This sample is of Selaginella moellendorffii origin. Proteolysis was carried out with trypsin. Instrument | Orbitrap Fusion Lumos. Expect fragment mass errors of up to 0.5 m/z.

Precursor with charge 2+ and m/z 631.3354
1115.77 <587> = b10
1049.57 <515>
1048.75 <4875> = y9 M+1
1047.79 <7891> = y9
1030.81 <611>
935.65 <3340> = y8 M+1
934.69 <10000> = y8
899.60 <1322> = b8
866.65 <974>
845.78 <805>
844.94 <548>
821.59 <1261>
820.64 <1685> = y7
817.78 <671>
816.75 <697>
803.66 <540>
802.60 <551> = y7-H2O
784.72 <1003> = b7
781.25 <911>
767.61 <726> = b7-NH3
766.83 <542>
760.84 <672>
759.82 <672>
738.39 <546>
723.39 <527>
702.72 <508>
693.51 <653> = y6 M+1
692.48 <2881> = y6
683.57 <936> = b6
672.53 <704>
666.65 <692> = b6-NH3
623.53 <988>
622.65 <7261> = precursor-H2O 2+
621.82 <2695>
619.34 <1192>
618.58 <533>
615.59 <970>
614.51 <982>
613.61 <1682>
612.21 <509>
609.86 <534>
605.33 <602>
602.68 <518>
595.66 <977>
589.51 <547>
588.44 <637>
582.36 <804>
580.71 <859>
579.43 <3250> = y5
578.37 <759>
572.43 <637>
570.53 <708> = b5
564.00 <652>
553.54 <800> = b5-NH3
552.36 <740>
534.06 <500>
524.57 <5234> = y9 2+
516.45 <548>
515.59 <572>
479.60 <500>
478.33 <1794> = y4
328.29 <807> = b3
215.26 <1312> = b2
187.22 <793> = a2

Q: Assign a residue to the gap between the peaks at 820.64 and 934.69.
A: Measured gap 114.05 versus residue mass 114.04: a match to asparagine (N).

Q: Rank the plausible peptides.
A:
#1 TLINQLTDTDK	99%

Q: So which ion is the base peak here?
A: The peak at m/z 934.69 is y8: the last 8 residues (NQLTDTDK), charge 1+.